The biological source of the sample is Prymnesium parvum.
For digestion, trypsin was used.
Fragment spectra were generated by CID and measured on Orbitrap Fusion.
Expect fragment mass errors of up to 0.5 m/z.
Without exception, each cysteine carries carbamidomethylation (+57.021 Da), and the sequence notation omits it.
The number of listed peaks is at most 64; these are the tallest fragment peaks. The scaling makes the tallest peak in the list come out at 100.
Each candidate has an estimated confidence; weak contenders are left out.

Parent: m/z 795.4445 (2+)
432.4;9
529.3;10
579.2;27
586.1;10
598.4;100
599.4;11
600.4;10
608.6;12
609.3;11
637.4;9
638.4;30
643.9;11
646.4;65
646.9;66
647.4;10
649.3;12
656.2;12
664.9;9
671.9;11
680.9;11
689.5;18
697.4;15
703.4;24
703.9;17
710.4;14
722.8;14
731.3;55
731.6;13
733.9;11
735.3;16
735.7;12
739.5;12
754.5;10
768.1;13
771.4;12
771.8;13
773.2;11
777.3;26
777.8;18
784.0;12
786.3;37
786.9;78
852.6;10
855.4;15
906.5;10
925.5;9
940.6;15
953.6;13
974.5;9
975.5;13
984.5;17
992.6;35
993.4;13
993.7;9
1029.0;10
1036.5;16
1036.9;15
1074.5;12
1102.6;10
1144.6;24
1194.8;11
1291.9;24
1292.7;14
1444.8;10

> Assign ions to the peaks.
y6 = 598.4; y7 = 697.4; y9 = 855.4; y10 = 984.5; y12 = 1194.8; y13 = 1291.9; y13^2 = 646.4; y14^2 = 703.4; b7 = 735.3; b10 = 992.6; b10-H2O = 974.5; b10-NH3 = 975.5; prec-H2O^2 = 786.9; y6 isotope = 599.4; y13 isotope = 1292.7

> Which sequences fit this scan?
* ALNPPIESAVPSPVAK (confident, 99%)